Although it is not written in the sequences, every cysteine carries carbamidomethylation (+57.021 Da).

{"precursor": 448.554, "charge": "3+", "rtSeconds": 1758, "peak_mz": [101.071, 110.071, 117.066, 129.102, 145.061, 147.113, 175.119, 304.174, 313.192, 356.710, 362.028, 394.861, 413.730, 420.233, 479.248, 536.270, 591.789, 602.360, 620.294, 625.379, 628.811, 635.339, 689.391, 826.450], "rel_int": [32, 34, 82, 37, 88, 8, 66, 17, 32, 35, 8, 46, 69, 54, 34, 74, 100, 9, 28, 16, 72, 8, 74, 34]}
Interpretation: SGQNMHSGELKR (99%)
Molecular formula: C53H90N20O19S
Theoretical neutral mass: 1342.6412 Da
Intensity explained: 75%
Backbone bonds with an ion: 8 of 11
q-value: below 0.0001
Precursor neutral mass: 1342.640 Da
Assigned peaks: [(101.071, "immonium Q"), (110.071, "immonium H"), (117.066, "a2+"), (145.061, "b2+"), (175.119, "y1+"), (413.730, "y7++"), (479.248, "y8++"), (536.270, "y9++"), (591.789, "y10-NH3++"), (602.360, "y5+"), (620.294, "y11-NH3++"), (628.811, "y11++"), (689.391, "y6+"), (826.450, "y7+")]

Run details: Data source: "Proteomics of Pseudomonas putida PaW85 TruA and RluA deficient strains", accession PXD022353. Source species: Pseudomonas putida KT2440. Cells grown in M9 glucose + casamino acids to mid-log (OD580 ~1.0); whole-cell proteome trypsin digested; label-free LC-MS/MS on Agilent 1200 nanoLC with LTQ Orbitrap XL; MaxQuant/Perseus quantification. Conditions of this sample: strain: PaW85 (KT2440 isogenic); material: whole cells; genotype: rluA deletion; medium: M9 glucose + casamino acids; time: mid-log phase. Digest: trypsin. These spectra were measured on LTQ Orbitrap XL.